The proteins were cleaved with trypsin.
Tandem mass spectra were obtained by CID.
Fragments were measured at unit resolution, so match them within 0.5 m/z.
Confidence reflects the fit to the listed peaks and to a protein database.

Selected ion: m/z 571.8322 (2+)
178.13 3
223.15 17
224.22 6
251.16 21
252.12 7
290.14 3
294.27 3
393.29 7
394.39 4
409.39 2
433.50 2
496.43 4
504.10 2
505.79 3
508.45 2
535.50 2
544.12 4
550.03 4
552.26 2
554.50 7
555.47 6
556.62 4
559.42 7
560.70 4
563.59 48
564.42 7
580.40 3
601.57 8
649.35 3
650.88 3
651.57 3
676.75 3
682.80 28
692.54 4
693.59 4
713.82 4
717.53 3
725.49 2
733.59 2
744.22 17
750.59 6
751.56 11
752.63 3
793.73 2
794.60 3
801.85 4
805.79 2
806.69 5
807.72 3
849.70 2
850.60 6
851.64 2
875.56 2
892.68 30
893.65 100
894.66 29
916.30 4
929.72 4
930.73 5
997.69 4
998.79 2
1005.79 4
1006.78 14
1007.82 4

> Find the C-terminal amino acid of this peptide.
K = lysine.

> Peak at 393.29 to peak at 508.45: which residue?
Spacing 115.16 -> aspartate (D), residue mass 115.03.

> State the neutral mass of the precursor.
1141.650 Da, from (m/z − 1.00728) × 2.

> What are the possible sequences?
HISLIADVFK
Chance of being right: 99%

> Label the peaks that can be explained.
223.15 -> a2, 251.16 -> b2, 294.27 -> y2, 393.29 -> y3, 508.45 -> y4, 564.42 -> b5, 692.54 -> y6, 750.59 -> b7, 875.56 -> y8-NH3, 892.68 -> y8

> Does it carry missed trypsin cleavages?
No.

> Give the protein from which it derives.
ATP synthase subunit delta (atpH, A6QIV0), residues 84 to 93.